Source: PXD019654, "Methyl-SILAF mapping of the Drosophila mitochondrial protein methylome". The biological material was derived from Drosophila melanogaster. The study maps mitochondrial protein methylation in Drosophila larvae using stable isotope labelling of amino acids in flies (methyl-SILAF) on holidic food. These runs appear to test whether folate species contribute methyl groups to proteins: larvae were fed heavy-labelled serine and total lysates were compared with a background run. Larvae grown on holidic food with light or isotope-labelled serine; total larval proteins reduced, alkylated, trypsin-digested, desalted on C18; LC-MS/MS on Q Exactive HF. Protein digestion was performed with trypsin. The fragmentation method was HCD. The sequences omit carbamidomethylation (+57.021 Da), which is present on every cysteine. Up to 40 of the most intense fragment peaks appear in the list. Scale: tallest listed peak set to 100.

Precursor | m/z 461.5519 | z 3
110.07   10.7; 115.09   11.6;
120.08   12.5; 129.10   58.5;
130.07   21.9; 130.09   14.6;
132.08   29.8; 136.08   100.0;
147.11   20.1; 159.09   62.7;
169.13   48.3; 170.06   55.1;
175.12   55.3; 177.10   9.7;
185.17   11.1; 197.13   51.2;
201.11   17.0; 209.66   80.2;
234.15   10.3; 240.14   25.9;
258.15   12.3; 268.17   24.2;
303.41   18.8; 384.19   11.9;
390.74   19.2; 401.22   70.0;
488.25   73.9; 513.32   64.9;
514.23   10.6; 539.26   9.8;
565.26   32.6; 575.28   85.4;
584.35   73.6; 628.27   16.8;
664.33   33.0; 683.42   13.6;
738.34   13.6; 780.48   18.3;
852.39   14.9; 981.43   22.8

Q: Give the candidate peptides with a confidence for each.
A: WSKENYSSPER (99%)

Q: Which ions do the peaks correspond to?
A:
136.08  Imm-Y
159.09  Imm-W
175.12  y(1)+
201.11  y(3)++
240.14  internal-KE-H2O
258.15  internal-KE
384.19  y(3)-NH3+
401.22  y(3)+
488.25  y(4)+
514.23  b(4)-NH3+
575.28  y(5)+
628.27  b(5)-NH3+
738.34  y(6)+
852.39  y(7)+
981.43  y(8)+

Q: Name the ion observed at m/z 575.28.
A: m/z 575.28 corresponds to y(5)+, i.e. the last 5 residues (SSPER), charge 1+.